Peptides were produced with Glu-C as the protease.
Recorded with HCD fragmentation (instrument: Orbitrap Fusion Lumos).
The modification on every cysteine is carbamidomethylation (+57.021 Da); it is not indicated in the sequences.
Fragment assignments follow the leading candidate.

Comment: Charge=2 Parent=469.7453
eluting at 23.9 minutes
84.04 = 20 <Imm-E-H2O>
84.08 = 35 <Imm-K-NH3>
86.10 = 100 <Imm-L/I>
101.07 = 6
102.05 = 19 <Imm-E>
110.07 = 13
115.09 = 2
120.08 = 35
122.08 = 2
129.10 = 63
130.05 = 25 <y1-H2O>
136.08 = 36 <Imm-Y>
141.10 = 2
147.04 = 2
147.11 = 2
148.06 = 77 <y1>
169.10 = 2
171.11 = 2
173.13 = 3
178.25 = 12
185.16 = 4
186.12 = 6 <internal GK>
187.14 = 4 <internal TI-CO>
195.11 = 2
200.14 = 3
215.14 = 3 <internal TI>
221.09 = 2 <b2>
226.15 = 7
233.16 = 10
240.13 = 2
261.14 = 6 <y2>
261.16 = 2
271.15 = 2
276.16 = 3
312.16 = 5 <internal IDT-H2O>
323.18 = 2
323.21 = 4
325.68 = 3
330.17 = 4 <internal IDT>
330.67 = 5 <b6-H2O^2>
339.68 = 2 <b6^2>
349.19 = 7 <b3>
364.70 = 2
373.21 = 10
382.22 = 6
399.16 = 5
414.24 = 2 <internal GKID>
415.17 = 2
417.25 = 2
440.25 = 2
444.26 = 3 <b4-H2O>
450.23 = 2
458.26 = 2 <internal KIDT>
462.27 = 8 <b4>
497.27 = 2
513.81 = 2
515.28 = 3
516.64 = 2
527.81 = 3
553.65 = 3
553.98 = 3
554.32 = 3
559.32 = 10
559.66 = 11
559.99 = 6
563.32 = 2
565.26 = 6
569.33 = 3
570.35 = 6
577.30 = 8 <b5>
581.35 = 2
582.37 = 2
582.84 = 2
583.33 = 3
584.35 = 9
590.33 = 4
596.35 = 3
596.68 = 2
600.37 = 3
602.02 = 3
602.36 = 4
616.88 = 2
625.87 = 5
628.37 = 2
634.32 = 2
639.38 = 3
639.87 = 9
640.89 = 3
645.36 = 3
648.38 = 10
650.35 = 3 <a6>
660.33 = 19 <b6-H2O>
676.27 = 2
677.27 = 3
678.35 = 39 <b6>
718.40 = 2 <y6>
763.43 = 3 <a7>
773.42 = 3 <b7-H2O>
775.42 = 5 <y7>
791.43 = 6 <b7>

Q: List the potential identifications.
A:
1. YGKIDTIE (0.99)

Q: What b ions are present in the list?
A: b2, b3, b4, b5, b6 and b7.